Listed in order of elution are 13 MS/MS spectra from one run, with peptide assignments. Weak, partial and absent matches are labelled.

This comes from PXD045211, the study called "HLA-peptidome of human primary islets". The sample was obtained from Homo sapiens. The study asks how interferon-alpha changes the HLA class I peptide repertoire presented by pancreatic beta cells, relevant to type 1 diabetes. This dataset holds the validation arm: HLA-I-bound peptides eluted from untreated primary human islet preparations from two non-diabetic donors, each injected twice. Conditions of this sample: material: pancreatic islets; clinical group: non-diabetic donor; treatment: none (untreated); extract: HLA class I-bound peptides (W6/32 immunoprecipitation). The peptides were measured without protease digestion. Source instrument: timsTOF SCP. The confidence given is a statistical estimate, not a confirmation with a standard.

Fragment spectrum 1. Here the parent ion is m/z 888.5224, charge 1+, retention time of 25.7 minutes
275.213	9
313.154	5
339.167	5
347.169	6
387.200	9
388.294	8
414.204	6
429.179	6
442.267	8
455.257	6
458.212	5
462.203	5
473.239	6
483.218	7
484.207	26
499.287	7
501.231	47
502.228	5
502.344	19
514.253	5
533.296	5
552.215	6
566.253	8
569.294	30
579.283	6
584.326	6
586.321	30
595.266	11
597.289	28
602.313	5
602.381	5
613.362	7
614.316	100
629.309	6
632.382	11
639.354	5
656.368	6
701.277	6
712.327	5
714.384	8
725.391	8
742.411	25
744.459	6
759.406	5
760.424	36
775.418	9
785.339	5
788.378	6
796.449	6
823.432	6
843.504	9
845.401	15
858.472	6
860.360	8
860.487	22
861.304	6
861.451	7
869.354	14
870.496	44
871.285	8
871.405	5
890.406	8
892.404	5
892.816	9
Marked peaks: y2 +KK (275.213), y3 +I (388.294), y4 +N (502.344), y6 +LE (744.459), b4 (387.200), b5 +N (501.231), b6 +I (614.316), b7 +K (742.411), y5-H2O (613.362), b5-H2O (483.218), b5-NH3 (484.207), b6-NH3 (597.289), b7-NH3 (725.391), a5 (473.239), a6 (586.321), precursor-H2O (870.496), internal GLEN (414.204), b5+i (502.228)
Top hit: SGLENIKK (confidence 0.60); or KEDQIKK (confidence 0.30)
More than one sequence is compatible with the scan.

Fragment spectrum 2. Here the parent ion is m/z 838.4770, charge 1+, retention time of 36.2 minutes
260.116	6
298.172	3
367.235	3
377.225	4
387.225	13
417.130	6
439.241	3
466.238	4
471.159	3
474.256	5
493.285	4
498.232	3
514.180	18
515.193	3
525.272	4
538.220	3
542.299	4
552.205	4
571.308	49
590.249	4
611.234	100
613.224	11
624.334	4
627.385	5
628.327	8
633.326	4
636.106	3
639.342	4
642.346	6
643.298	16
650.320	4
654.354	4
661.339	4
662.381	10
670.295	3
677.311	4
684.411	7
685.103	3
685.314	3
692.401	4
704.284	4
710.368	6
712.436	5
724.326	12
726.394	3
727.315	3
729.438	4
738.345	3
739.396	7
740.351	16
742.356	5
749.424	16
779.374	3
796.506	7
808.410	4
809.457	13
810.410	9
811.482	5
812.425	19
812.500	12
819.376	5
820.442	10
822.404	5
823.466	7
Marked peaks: y4 (387.225), y5 +S (474.256), y6 +P (571.308), y7 +A (642.346), y8 +P (739.396), b7 (662.381), b8 +S (749.424), y7-H2O (624.334), precursor-H2O (820.442), internal SPL (298.172)
Top hit: VPAPSPLSA (confidence 0.95)
Theoretical neutral mass: 837.4596 Da | Taxon: Homo sapiens

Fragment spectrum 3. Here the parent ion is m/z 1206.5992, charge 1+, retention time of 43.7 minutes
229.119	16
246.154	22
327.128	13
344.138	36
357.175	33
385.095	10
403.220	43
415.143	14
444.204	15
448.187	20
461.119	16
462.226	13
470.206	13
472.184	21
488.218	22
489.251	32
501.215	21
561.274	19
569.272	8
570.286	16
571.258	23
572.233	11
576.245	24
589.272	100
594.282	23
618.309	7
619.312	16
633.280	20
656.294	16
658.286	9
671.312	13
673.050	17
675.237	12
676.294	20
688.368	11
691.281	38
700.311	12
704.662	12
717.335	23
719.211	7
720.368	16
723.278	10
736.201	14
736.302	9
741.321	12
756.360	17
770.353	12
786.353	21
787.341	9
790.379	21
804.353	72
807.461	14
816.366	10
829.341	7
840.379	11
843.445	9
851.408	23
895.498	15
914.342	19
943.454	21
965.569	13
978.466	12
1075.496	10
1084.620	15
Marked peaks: y4 (403.220), y6 +QS (618.309), y9 +QMT (978.466), b2 +DI (229.119), b3 +Q (357.175), b4 +M (488.218), b5 +T (589.272), b6 +Q (717.335), b7 +S (804.353), b10 +PSS (1075.496), b5-H2O (571.258), b5-NH3 (572.233), b6-NH3 (700.311), b7-H2O (786.353), b7-NH3 (787.341), a5 (561.274), internal MTQS (448.187)
Top hit: DIQMTQSPSSL (confidence 0.90)
Theoretical neutral mass: 1205.5598 Da

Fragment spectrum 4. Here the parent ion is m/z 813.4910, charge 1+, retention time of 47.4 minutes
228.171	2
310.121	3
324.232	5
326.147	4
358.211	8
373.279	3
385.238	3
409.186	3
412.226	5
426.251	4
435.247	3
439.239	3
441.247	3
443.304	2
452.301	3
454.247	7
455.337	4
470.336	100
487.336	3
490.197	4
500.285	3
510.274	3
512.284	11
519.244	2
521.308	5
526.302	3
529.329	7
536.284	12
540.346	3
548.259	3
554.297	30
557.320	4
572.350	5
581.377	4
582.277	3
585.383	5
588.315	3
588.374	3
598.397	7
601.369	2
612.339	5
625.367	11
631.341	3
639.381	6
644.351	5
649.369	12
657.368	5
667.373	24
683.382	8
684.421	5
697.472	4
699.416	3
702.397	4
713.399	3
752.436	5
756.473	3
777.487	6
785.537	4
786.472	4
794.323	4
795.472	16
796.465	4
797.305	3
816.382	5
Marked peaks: y3 +LLK (373.279), y4 +P (470.336), y5 +Q (598.397), y6 +T (699.416), y7 +G (756.473), b6 (554.297), b7 +L (667.373), y5-NH3 (581.377), b4-H2O (326.147), b6-H2O (536.284), b7-H2O (649.369), a6 (526.302), a7 (639.381), precursor-H2O (795.472), precursor-NH3 (796.465), internal PLL (324.232)
Top hit: GGTQPLLK (confidence 0.95)
Theoretical neutral mass: 812.4756 Da | Taxon: Homo sapiens

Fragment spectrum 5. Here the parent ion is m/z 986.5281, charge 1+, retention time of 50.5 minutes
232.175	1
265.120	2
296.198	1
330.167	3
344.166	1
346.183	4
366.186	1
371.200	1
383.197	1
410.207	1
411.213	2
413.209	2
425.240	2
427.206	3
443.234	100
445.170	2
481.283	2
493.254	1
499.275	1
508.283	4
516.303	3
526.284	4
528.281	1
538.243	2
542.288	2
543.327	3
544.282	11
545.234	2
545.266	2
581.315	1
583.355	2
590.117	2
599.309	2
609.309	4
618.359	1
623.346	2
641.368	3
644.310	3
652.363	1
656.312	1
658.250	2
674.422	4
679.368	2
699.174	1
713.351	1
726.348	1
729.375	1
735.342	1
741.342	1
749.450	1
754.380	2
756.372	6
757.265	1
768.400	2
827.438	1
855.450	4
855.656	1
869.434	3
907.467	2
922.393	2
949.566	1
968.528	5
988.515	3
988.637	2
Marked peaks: y3 +PMV (346.183), b4 (443.234), b5 +T (544.282), b6 +P (641.368), b8 +PM (869.434), y7-H2O (754.380), b4-H2O (425.240), b5-H2O (526.284), b6-H2O (623.346), a5 (516.303), precursor-H2O (968.528), internal VET (330.167)
Top hit: TIVETPPMV (confidence 0.70)

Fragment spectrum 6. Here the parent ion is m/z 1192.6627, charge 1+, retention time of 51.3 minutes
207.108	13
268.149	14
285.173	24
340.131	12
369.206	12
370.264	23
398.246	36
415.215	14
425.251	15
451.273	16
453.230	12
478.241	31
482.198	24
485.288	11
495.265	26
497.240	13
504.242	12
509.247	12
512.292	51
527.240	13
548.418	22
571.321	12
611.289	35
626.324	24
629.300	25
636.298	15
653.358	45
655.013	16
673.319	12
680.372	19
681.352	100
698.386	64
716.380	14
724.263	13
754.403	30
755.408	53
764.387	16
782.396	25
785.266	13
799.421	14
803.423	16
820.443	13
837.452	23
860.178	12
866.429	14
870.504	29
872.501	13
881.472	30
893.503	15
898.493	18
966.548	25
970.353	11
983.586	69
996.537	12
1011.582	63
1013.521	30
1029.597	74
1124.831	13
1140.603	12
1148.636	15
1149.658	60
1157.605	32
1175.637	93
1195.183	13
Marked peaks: y4 (495.265), y5 +W (681.352), b2 +RQ (285.173), b3 +I (398.246), b4 +N (512.292), b5 +W (698.386), b6 +T (799.421), b7 +V (898.493), b8 +L (1011.582), b5-H2O (680.372), b6-NH3 (782.396), b7-NH3 (881.472), a3 (370.264), a7 (870.504), a8 (983.586), precursor-NH3 (1175.637)
Top hit: RQINWTVLY (confidence 0.95)
Theoretical neutral mass: 1191.6400 Da | Taxon: Homo sapiens

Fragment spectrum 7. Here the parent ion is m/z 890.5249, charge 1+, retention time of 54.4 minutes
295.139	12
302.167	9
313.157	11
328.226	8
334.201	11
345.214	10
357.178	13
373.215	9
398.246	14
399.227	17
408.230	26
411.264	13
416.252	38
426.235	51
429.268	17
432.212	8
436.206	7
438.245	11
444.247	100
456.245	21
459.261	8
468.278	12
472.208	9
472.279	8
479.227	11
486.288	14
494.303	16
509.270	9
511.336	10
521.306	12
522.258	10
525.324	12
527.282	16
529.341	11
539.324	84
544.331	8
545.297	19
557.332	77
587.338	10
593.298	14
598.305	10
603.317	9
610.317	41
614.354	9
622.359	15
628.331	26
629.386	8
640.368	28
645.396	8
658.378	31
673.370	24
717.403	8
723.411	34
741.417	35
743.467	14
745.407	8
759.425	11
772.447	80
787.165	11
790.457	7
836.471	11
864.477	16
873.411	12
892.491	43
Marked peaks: y3 +TTL (334.201), b5 (444.247), b6 +I (557.332), b7 +T (658.378), b8 +T (759.425), y4-H2O (429.268), y6-H2O (629.386), b4-H2O (313.157), b5-H2O (426.235), b6-H2O (539.324), b7-H2O (640.368), b8-H2O (741.417), a5 (416.252), a6 (529.341), internal TSL (302.167), internal LIT (328.226), internal ATSL (373.215)
Top hit: AATSLITTL (confidence 0.95)
Theoretical neutral mass: 889.5120 Da | Taxon: Homo sapiens

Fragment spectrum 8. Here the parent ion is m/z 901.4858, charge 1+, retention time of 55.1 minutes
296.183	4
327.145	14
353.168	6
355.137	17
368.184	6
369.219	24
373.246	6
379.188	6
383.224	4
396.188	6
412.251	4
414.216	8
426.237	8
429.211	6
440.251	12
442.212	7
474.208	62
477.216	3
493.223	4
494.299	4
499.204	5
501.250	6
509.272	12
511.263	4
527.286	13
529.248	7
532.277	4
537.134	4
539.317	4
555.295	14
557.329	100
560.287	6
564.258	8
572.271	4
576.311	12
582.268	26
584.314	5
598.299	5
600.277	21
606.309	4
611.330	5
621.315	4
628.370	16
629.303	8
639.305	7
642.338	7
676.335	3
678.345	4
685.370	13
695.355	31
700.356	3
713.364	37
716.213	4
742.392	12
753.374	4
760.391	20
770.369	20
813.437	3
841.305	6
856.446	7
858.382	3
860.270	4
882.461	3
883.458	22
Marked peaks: y4 (373.246), y6 +PS (557.329), y7 +A (628.370), b4 (442.212), b5 +S (529.248), b6 +A (600.277), b7 +I (713.364), b8 +G (770.369), y6-H2O (539.317), b6-H2O (582.268), b7-H2O (695.355), a4 (414.216), a5 (501.250), a7 (685.370), a8 (742.392), precursor-H2O (883.458), internal PSAI (369.219), internal PSAIG (426.237)
Top hit: WSAPSAIGI (confidence 0.95)
Theoretical neutral mass: 900.4705 Da | Taxon: Homo sapiens

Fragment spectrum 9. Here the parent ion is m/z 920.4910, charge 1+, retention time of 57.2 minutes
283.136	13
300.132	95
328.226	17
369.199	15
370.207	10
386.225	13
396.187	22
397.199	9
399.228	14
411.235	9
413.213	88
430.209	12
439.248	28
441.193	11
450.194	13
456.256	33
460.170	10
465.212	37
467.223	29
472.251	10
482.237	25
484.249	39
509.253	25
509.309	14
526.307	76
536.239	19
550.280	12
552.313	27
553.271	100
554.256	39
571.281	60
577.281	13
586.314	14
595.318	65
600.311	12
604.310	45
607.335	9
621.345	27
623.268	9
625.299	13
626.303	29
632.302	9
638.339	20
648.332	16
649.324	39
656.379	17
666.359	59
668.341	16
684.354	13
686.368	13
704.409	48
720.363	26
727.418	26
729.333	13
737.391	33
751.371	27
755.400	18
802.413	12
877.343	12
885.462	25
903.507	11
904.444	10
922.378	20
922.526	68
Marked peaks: b3 +NNA (300.132), b4 +I (413.213), b5 +A (484.249), b6 +S (571.281), b8 +LA (755.400), b4-NH3 (396.187), b5-NH3 (467.223), b6-H2O (553.271), b6-NH3 (554.256), b7-H2O (666.359), b8-H2O (737.391), a5 (456.256), internal NAIA (370.207)
Top hit: NNAIASLAF (confidence 0.95)
Theoretical neutral mass: 919.4763 Da | Taxon: Homo sapiens

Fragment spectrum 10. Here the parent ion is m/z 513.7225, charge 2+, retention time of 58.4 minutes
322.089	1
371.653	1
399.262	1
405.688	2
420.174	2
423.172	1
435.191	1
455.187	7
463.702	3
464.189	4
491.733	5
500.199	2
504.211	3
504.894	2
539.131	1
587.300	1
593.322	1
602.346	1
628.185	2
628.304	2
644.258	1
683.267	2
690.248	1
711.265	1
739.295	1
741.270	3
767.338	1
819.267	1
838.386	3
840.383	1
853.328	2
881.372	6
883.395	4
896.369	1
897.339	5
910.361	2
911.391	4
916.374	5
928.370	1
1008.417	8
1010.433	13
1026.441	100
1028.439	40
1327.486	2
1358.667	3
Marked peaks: nothing assigned
Top hit: no peptide assigned

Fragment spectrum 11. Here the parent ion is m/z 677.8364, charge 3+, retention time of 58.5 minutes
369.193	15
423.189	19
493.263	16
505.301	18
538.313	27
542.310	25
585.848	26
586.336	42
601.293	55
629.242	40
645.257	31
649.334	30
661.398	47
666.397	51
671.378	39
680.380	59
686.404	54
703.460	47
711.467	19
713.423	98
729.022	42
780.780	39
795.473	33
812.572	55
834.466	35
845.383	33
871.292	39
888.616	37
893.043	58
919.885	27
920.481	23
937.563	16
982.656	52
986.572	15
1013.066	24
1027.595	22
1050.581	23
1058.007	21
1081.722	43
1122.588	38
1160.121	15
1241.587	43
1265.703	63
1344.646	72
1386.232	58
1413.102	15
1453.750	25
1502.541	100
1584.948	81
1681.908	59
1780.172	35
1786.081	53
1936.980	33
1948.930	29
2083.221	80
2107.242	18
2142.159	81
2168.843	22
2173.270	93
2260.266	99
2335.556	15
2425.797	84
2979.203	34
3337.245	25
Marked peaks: nothing assigned
Top hit: unknown

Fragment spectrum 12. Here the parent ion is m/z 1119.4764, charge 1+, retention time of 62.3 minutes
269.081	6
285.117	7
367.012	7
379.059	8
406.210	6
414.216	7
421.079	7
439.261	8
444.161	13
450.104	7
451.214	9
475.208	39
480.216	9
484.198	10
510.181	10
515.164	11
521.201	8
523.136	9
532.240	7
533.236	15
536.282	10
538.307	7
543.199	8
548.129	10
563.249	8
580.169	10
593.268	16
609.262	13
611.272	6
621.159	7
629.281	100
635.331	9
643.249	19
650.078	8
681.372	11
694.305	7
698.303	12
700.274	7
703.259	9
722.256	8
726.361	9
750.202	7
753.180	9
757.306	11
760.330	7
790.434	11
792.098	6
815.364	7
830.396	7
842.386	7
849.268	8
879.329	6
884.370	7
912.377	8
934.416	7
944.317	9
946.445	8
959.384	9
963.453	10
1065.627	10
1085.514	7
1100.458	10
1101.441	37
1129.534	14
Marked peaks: y4 (475.208), y5 +G (532.240), y6 +P (629.281), y7 +M (760.330), precursor-H2O (1101.441), internal PMMPGP (611.272)
Top hit: MPMMPGPPMM (confidence 0.90)
Theoretical neutral mass: 1118.4455 Da | Taxon: Homo sapiens

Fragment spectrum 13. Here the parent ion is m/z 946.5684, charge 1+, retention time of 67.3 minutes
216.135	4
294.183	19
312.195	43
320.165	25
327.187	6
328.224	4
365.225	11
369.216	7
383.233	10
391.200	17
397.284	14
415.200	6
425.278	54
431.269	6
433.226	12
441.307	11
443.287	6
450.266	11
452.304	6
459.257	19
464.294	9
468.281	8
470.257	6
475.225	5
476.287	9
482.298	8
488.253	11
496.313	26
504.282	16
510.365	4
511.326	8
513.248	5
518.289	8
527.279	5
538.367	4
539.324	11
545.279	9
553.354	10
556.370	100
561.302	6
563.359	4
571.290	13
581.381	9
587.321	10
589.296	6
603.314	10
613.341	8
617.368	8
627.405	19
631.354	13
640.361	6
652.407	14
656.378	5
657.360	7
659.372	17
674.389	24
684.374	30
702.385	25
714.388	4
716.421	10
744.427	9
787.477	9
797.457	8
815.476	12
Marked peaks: y5 (556.370), y6 +A (627.405), b3 +GVY (320.165), b4 +A (391.200), b5 +P (488.253), b6 +T (589.296), b7 +L (702.385), b8 +L (815.476), y4-H2O (441.307), y5-H2O (538.367), b5-H2O (470.257), b6-H2O (571.290), b7-H2O (684.374), b8-H2O (797.457), a6 (561.302), a7 (674.389), a8 (787.477), internal PTL-H2O (294.183), internal PTL (312.195), internal TLL (328.224), internal APTL (383.233), internal PTLL (425.278)
Top hit: GVYAPTLLI (confidence 0.95)
Theoretical neutral mass: 945.5535 Da | Taxon: Homo sapiens